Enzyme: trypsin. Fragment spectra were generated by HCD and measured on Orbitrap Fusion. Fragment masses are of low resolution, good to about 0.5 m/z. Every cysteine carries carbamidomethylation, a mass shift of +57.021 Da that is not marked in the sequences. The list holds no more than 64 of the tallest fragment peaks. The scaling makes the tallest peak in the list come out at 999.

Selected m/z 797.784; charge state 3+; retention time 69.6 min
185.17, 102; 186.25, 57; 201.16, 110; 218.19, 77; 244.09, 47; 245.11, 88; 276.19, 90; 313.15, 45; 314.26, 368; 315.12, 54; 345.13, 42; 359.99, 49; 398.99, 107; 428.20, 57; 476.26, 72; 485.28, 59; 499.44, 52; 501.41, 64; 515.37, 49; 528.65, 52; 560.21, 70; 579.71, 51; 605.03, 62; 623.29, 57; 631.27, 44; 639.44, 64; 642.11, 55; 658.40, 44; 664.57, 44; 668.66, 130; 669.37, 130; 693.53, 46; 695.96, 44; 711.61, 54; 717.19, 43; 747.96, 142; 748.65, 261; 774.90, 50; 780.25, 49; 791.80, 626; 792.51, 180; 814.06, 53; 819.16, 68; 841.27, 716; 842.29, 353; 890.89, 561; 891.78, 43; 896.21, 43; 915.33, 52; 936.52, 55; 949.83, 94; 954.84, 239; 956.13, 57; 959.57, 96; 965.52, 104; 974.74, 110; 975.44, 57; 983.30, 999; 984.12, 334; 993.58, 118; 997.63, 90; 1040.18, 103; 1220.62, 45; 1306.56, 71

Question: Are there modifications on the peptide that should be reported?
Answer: No reportable modification.

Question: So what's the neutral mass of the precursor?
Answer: That works out to 2390.330 Da: (m/z − 1.00728) × 3.

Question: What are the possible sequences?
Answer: LAEIGQVVSPGQGIVTLARPETR, probability 0.99

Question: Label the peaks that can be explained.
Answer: 185.17 b2; 276.19 y2; 314.26 b3; 485.28 y4-NH3; 658.40 y5; 747.96 y14^2; 792.51 b8-H2O; 841.27 y16^2; 890.89 y17^2; 954.84 y18^2; 983.30 y19^2

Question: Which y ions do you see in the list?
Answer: y2, y5, y14, y16, y17, y18 and y19.

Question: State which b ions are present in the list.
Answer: b2 and b3.

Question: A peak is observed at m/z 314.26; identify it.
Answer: The m/z 314.26 peak is b3, meaning the first 3 residues (LAE), charge 1+.